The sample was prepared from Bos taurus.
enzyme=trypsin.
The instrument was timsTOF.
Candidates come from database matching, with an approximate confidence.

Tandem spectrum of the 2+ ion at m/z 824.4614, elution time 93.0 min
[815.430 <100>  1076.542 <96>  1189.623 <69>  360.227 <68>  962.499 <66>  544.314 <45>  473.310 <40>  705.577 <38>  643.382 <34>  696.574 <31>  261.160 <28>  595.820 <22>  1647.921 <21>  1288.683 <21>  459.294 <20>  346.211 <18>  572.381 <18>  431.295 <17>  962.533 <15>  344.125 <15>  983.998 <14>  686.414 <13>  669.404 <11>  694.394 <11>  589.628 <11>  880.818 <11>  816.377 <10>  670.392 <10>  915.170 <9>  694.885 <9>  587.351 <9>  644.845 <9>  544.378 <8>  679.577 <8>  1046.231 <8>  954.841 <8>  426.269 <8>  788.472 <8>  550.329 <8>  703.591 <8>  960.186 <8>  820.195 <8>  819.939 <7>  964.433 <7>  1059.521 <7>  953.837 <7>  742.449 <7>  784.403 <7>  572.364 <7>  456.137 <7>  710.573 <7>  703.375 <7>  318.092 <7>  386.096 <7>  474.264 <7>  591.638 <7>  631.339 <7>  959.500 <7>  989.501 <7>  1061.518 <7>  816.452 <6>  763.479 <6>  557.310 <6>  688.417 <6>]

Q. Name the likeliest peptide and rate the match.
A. FLVVLNFGDVGQLAR (99%)

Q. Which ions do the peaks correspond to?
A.
261.160: b2
360.227: b3
426.269: internal-VVLN
431.295: a4
459.294: b4
474.264: internal-VLNF
544.314: y5
544.378: a5
572.381: b5
643.382: y6
644.845: y12^2
669.404: b6-NH3
686.414: b6
694.394: y13^2
815.430: y8
816.452: b7-NH3
962.499: y9
1059.521: y10-NH3
1076.542: y10
1189.623: y11
1288.683: y12